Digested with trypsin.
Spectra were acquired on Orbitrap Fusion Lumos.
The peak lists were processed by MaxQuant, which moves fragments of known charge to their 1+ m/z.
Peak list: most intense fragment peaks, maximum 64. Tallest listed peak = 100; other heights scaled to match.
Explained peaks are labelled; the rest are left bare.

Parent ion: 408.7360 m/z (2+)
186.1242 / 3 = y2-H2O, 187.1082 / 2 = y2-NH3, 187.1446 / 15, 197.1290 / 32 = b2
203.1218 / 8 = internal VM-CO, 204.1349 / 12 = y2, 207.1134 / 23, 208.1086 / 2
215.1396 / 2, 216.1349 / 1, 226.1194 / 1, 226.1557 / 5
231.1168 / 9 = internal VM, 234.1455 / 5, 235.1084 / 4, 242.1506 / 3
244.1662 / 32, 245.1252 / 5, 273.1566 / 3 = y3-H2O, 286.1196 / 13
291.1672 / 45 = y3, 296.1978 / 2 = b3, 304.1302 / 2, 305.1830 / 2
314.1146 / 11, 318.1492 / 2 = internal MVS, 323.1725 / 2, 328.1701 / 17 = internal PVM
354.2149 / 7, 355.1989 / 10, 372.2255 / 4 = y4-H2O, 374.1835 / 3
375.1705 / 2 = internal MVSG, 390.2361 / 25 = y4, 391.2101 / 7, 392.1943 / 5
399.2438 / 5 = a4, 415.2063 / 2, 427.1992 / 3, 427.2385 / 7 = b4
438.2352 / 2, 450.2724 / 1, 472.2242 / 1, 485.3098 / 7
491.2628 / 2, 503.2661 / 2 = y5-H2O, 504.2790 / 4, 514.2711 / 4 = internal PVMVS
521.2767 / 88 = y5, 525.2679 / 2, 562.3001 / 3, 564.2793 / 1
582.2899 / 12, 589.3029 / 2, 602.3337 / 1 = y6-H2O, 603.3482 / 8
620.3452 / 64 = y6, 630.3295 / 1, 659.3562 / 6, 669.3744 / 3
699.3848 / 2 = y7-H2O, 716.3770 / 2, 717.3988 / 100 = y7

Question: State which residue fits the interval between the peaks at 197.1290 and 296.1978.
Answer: The peaks are 99.0688 apart, matching valine (V) with residue mass 99.0684.

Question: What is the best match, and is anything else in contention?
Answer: VPVMVSGK, 99%

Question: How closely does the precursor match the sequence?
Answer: Theoretical m/z = 408.7360, thus error = -0.1 ppm.